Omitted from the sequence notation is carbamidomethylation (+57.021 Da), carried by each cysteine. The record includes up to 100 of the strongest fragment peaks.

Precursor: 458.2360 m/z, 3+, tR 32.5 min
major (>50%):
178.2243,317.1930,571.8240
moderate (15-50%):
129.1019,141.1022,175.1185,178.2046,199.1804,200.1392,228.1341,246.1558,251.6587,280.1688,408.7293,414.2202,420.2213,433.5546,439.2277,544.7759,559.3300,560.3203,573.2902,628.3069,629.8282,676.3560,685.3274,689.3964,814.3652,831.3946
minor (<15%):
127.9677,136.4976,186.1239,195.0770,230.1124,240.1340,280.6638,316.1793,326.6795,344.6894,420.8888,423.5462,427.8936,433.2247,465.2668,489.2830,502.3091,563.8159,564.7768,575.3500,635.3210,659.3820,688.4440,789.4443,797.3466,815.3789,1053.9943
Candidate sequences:
#1 NLREDGEK(gg)AAR, 0.99
Modifications: a diglycine remnant of ubiquitin on K8
Calculated mass: 1371.6855 Da
Error: +0.5 ppm
Backbone bonds with an ion: 8 of 10
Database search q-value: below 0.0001
Observed mass: 1371.686 Da
Order not shown by the fragments: R3-D5
Labelled peaks: y1 = 175.12, a2 = 200.14, b2 = 228.13, y2 = 246.16, y4^2 = 280.17, y3 = 317.19, y5^2 = 344.69, y10^3 = 420.22, y4 = 559.33, y9-17^2 = 564.78, y9^2 = 573.29, b5 = 628.31, y10^2 = 629.83, b6 = 685.33, b7-17 = 797.35, b7 = 814.37

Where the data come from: The sample derives from Homo sapiens. Conditions of this sample: strain: HEK293T; material: cells; genotype: mysterin wild type overexpression; extract: K-ε-GG ubiquitin remnant peptide enrichment. The proteins had been digested by trypsin. Spectra from Orbitrap Fusion Lumos, fragmentation method HCD.